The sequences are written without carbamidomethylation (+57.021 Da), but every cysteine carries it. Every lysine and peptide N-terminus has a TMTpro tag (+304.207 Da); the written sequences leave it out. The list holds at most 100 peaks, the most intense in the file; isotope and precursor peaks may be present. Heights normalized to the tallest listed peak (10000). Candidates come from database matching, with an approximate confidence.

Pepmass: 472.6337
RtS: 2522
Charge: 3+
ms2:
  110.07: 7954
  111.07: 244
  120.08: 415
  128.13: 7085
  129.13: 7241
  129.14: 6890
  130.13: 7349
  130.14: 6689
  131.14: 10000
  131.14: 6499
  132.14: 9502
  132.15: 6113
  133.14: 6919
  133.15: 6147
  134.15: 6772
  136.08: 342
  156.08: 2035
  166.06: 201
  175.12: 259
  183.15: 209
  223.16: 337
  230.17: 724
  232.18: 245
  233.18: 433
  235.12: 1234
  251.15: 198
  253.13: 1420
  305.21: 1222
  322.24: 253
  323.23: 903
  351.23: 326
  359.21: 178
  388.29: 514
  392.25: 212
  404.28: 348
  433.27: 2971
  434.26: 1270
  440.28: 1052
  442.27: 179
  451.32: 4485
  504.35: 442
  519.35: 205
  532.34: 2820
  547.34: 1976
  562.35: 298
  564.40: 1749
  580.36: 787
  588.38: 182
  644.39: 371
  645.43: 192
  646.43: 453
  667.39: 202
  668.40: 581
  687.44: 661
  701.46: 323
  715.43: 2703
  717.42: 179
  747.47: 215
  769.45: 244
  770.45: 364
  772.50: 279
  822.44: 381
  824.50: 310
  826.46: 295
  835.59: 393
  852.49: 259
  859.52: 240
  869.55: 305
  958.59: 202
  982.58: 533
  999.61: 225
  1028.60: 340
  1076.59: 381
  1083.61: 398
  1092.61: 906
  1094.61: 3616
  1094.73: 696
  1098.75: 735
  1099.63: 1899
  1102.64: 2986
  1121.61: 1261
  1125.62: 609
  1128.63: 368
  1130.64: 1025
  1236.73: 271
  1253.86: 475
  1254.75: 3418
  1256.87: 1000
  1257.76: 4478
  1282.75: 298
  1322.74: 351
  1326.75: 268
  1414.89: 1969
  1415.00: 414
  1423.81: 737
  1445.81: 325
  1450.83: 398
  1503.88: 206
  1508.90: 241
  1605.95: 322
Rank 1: EIPAHIK
Confidence in the match: 0.99
Share of listed intensity explained: 67%
Bonds covered: 6 of 6
Organism: Rattus norvegicus
Measured neutral mass: 1414.879 Da
Specificity: one end was not made by the enzyme
Order taken from the database: none
Labelled peaks: reporter ion (131.14), reporter ion (132.14), imm(H) (110.07), reporter ion (130.13), reporter ion (129.13), reporter ion (128.13), reporter ion (133.14), reporter ion (129.14), reporter ion (134.15), reporter ion (130.14), reporter ion (131.14), reporter ion (133.15), reporter ion (132.15), y1 (451.32), b4 (715.43), b2 (547.34), y2 (564.40), b1 (434.26), whole tag (305.21), a4 (687.44), b3 (644.39), y3++ (351.23), y3 (701.46), a5 (824.50), y5 (869.55), y4 (772.50), b5 (852.49), imm(H) iso1 (111.07), a2 (519.35)

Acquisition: Species: Rattus norvegicus. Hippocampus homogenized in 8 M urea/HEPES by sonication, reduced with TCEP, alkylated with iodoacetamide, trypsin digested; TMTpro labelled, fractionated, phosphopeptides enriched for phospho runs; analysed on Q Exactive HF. The sample: material: hippocampus; time: aged (70 weeks old at start); tmt mix: ethanol gavage and water gavage rats; fraction: 17. The protease here was trypsin. The spectra were recorded on Q Exactive HF.